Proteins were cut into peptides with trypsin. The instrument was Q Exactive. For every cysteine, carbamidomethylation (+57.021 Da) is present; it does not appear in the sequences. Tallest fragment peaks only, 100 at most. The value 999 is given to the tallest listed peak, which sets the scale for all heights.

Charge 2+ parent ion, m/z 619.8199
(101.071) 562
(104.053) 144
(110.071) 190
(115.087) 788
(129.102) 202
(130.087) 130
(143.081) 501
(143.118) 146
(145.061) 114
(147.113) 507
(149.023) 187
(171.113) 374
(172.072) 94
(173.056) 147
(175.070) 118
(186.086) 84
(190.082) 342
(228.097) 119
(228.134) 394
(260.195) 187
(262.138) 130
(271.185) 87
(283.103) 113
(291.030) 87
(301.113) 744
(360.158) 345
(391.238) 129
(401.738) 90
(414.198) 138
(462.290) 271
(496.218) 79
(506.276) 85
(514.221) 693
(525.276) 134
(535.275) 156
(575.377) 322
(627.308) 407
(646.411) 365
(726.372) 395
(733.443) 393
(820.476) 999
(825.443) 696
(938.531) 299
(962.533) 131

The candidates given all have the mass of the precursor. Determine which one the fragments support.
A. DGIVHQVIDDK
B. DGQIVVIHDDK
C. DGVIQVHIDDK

Option B, DGQIVVIHDDK.

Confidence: 99%
Matched peaks:
301.11,b3
825.44,y7
514.22,y4
101.07,immonium Q
147.11,y1
627.31,y5
726.37,y6
938.53,y8
129.10,y1-H2O
110.07,immonium H
173.06,b2
414.20,b4
525.28,y9-NH3²⁺
130.09,y1-NH3
262.14,y2
145.06,a2
283.10,b3-H2O
496.22,y4-H2O